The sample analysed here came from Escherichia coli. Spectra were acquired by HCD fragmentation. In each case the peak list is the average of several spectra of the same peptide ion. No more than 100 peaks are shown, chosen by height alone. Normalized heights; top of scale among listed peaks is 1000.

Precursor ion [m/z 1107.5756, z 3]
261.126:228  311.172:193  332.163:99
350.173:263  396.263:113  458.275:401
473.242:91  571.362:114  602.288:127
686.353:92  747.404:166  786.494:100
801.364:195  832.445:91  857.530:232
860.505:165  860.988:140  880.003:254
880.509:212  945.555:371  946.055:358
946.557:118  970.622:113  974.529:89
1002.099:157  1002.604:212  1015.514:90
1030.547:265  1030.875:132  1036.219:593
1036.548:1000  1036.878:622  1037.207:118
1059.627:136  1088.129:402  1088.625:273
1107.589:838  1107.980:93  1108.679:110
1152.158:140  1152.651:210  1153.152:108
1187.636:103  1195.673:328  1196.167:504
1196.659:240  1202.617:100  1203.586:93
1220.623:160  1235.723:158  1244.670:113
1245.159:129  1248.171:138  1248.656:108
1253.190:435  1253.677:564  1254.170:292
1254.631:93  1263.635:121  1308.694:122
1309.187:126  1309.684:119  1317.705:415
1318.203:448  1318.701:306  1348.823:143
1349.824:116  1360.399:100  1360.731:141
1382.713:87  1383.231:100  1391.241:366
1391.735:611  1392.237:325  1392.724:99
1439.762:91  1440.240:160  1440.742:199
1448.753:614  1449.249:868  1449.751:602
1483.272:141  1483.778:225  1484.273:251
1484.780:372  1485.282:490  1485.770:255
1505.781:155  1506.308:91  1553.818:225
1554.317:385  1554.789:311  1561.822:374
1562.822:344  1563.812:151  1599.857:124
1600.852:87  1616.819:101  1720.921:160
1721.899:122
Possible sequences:
1. VN[+0.9840]PIDFEN[+0.9840]SEGNLGLSNAVLQHLASKLPVSR (confidence 0.70)
2. VN[+0.9840]PIDFENSEGN[+0.9840]LGLSNAVLQHLASKLPVSR (confidence 0.25)
Source protein: Adenylosuccinate lyase (purB, P0AB89) | Location: 302-332 | Organism: Escherichia coli
Explained peaks (first sequence): y4 = 458.275, PIDF internal = 473.242, y5 = 571.362, PIDFE internal = 602.288, y7 = 786.494, y8 = 857.530, y16++ = 860.505, y18++ = 945.555, y18++ 13C = 946.055, y18++ 13C2 = 946.557, y9 = 970.622, y19++ = 1002.099, y19++ 13C = 1002.604, y29+++ = 1036.219, y29+++ 13C = 1036.548, y29+++ 13C2 = 1036.878, y29+++ 13C3 = 1037.207, p+++ = 1107.589, y22++ = 1152.158, y22++ 13C = 1152.651, y22++ 13C2 = 1153.152, y23++ = 1195.673, y23++ 13C = 1196.167, y23++ 13C2 = 1196.659, y11 = 1235.723, y24-NH3++ = 1244.670, y24-NH3++ 13C = 1245.159, y24++ = 1253.190, y24++ 13C = 1253.677, y24++ 13C2 = 1254.170, y25-H2O++ = 1308.694, y25-H2O++ 13C = 1309.187, y25-H2O++ 13C2 = 1309.684, y25++ = 1317.705, y25++ 13C = 1318.203, y25++ 13C2 = 1318.701, y12 = 1348.823, y12 13C = 1349.824, y26-NH3++ = 1382.713, y26-NH3++ 13C = 1383.231, y26++ = 1391.241, y26++ 13C = 1391.735, y26++ 13C2 = 1392.237, y26++ 13C3 = 1392.724, y27-H2O++ = 1439.762, y27-NH3++ = 1440.240, y27-NH3++ 13C = 1440.742, y27++ = 1448.753, y27++ 13C = 1449.249, y27++ 13C2 = 1449.751, y29++ = 1553.818, y29++ 13C = 1554.317